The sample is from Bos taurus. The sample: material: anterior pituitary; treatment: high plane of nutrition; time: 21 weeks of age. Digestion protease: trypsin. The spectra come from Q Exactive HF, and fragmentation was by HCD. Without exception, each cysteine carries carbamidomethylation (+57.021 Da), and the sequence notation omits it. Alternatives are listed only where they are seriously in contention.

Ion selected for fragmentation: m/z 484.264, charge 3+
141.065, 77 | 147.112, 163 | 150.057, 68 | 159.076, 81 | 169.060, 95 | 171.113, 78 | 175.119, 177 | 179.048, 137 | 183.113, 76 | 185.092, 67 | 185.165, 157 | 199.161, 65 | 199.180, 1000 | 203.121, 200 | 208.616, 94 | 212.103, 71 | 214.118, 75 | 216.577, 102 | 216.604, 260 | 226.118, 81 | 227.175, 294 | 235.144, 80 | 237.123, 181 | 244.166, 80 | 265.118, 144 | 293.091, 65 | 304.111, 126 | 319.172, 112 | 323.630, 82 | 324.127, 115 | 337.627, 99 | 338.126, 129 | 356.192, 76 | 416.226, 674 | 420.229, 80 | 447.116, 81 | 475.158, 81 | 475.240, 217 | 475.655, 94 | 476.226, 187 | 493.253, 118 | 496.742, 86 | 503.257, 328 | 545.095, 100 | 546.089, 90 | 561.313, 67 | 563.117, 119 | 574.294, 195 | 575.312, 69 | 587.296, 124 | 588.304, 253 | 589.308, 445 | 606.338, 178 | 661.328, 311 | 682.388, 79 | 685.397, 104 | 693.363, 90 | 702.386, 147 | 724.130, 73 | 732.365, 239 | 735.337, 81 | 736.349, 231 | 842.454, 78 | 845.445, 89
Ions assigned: 175.119 is y1; 208.616 is y4(2+); 319.172 is y3; 356.192 is b3; 416.226 is y4; 475.240 is b4-H2O; 476.226 is b4-NH3; 493.253 is b4; 503.257 is y5; 574.294 is y6; 589.308 is b5-NH3; 606.338 is b5; 661.328 is y7; 702.386 is b6-NH3; 732.365 is y8; 845.445 is y9
Interpretation: QVQHILASASPSGR [secure]
Elemental formula: C61H103N21O20
Monoisotopic mass: 1449.7688 Da
Matched intensity: 37%
Observed mass: 1449.770 Da